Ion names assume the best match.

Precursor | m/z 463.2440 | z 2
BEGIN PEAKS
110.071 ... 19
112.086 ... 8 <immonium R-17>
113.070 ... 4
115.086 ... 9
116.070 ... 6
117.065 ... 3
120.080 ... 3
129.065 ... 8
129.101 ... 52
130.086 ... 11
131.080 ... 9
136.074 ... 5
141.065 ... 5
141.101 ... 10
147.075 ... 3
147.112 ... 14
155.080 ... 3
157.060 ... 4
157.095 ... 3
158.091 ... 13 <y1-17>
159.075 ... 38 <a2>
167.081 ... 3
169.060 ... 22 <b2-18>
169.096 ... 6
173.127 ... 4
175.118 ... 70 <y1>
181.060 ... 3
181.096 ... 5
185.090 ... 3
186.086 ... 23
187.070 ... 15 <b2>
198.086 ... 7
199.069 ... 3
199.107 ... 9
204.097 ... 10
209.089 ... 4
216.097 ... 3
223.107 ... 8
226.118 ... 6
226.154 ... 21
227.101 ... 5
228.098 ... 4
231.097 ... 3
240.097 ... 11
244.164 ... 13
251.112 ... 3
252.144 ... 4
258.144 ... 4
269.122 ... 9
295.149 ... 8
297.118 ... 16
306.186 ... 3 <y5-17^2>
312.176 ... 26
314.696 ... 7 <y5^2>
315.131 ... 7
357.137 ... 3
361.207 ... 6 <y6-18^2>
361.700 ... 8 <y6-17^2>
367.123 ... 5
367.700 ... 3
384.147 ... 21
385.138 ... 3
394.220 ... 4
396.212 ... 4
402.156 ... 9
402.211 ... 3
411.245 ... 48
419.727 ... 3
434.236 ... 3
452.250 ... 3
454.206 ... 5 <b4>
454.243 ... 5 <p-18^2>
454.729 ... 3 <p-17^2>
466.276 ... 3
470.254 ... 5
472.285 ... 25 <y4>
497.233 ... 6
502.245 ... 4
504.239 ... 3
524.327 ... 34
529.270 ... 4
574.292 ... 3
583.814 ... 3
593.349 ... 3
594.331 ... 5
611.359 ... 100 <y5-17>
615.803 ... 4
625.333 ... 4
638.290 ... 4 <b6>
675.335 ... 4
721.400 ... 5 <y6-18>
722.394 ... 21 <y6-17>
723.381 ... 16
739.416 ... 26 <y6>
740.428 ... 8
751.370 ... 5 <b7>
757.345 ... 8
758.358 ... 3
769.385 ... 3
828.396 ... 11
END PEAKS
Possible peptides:
* EGE[-18.0106]RPSLR - likely
* GQEGPRGPK - unlikely
More than one sequence is compatible with the scan.

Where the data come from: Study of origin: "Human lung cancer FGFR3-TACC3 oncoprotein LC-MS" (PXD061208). Species sampled: Homo sapiens. Sample conditions: strain: A549; material: cell lysate immunoprecipitate; extract: anti-FLAG immunoprecipitation. The protein sample was treated with trypsin for digestion. Note that the data were acquired on Orbitrap Exploris 480 with HCD fragmentation.